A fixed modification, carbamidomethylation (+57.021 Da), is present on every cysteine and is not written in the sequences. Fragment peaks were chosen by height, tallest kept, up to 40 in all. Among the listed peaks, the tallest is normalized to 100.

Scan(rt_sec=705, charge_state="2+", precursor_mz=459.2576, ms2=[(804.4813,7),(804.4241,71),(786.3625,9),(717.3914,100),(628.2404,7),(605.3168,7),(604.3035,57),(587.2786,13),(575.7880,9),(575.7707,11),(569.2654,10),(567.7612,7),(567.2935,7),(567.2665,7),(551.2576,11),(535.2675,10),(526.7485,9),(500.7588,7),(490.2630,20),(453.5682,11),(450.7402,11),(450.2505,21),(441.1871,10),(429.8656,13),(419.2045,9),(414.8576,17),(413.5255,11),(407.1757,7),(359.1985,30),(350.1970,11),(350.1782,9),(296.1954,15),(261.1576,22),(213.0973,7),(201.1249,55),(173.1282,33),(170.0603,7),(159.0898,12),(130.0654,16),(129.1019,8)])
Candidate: LSINTQNK
Reliability: 0.99
Lower-ranked matches: none
PTMs: none; Elemental formula: C38H68N12O14; Mass error: +3.1 ppm; Intensity explained: 65%; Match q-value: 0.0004; Protein match: Complement C3 (C3, Q2UVX4); Protein positions: 407-414; Taxon: Bos taurus
Assignments:
y(2) 261.1576
y(4) 490.2630
y(5) 604.3035
y(6) 717.3914
y(6)^2 359.1985
y(7) 804.4241
b(2) 201.1249
y(1)-H2O 129.1019
y(5)-NH3 587.2786
y(6)-H2O^2 350.1970
b(3)-H2O 296.1954
a(2) 173.1282
precursor-H2O^2 450.2505
precursor-NH3^2 450.7402

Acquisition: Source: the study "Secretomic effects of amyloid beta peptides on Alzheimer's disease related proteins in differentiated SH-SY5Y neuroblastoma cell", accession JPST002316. Taxonomy: Homo sapiens. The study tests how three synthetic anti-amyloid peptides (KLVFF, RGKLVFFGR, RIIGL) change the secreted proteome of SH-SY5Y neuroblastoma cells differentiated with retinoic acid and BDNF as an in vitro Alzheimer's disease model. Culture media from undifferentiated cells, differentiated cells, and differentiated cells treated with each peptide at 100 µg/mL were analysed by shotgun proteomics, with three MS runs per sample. Recorded for this sample: strain: SH-SY5Y; material: culture medium (secretome); treatment: none; medium: DMEM with 10% FBS; method: nanoLC ZenoTOF 7600 DDA. Peptides were produced with trypsin as the protease.